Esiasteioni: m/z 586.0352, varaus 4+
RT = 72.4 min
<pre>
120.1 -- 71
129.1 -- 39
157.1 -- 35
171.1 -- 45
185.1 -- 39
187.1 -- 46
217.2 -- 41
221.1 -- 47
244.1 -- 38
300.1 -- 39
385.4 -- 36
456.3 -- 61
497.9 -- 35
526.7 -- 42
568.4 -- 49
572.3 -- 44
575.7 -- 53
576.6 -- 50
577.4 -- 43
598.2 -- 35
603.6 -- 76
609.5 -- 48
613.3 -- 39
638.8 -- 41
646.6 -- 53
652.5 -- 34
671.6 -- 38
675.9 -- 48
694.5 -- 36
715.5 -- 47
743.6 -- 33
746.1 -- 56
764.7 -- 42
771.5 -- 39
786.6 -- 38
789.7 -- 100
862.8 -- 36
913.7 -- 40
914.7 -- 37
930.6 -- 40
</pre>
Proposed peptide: EGLSETFSTLAHAVQNSHEAGR
Probability: 0.90
Theoretical neutral mass: 2340.1095 Da; Error: +1.0 ppm; Share of listed intensity explained: 41%; Bonds covered: 10 of 21; Protein: CW-type Zinc Finger protein (TGME49_232370, A0A125YTJ6); Measured neutral mass: 2340.112 Da
Explained peaks:
mz,ion
789.7,y15++
603.6,y11++
120.1,imm. F
746.1,y14++
609.5,y17+++
187.1,b2
526.7,y15+++
638.8,y12++
913.7,y17++
300.1,b3
786.6,b15++
862.8,y16++
157.1,y1-H2O
497.9,y14+++
652.5,y18+++

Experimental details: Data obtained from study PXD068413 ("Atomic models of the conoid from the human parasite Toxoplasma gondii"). The sample under study is from Toxoplasma gondii. Digest: trypsin. The experiment used Orbitrap Eclipse as its mass spectrometer. MS2 resolution: low (0.5 m/z tolerance).